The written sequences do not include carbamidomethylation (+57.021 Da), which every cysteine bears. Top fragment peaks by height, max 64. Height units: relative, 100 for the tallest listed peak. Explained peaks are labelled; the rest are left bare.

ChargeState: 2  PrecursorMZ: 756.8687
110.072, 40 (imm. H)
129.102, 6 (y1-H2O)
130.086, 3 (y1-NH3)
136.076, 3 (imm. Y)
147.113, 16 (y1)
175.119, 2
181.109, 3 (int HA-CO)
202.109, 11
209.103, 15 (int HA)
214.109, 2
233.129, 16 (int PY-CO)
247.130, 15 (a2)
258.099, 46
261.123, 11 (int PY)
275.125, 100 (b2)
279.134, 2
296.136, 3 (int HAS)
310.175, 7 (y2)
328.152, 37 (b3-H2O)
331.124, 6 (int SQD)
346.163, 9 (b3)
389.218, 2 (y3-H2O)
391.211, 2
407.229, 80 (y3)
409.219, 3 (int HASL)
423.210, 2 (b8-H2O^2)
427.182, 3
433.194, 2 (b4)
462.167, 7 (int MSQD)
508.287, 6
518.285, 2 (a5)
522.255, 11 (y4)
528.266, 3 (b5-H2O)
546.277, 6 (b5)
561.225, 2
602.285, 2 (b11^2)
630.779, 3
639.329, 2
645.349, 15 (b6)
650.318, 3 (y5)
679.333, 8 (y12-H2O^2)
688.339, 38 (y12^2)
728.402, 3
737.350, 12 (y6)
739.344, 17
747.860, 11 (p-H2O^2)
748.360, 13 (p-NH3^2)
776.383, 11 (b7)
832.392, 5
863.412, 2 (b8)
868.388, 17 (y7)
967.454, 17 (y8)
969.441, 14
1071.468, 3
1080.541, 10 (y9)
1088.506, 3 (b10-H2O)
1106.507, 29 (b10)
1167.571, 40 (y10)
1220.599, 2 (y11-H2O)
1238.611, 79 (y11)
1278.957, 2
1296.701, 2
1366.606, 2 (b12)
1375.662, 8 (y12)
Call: HHASLVMSQDPYK, probability 0.99
Elemental formula: C66H101N19O20S; Precursor error: +2.5 ppm; Protein: Guanine nucleotide-binding protein subunit alpha-15 (GNA15, P30679); Protein positions: 111-123; Protein's organism: Homo sapiens; Observed mass: 1511.723 Da; Residues the ladder does not order: none

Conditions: Biological source: Homo sapiens. Peptides were generated by digestion with trypsin. For these spectra the fragmentation method was HCD.